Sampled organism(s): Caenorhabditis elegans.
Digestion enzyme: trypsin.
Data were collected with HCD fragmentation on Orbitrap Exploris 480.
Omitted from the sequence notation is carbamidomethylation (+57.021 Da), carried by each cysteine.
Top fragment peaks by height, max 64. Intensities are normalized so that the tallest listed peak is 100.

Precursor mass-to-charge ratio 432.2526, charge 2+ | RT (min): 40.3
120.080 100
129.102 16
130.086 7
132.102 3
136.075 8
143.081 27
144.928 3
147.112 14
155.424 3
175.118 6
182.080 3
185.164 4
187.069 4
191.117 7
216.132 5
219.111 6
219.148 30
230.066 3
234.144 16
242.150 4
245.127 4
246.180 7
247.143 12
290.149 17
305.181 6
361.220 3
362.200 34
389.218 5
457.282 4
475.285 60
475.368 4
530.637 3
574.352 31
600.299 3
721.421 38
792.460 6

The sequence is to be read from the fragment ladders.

The neutral mass calculated from the precursor m/z 432.2526 and charge 2+ is 862.491 Da.

y ions, from the C-terminus, starting at water plus a proton (19.018):
y1 147.112: +128.094 = K
y2 234.144: +87.032 = S
y3 305.181: +71.037 = A
y4 362.200: +57.019 = G
y5 475.285: +113.085 = L/I
y6 574.352: +99.067 = V
y7 721.421: +147.069 = F
y8 792.460: +71.039 = A
What remains between the final y ion and the whole peptide (MH+)? 71.04 = A

The b series is read from the N-terminus and starts from a proton (1.007):
b2 143.081: +142.074 = perhaps A + A
b3 290.149: +147.068 = F
b4 389.218: +99.069 = V

matched_peptide = AAFVLGASK; calculated_mass = 862.491 Da. The ladders do not distinguish L from I.

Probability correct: 99%
Interpreted peaks: {"120.080": "F immonium", "129.102": "y1-H2O", "130.086": "y1-NH3", "143.081": "b2", "147.112": "y1", "191.117": "int. AF-CO", "216.132": "y2-H2O", "219.111": "int. AF", "219.148": "int. FV-CO", "234.144": "y2", "242.150": "int. LGA", "247.143": "int. FV", "290.149": "b3", "305.181": "y3", "361.220": "a4", "362.200": "y4", "389.218": "b4", "475.285": "y5", "574.352": "y6", "721.421": "y7", "792.460": "y8"}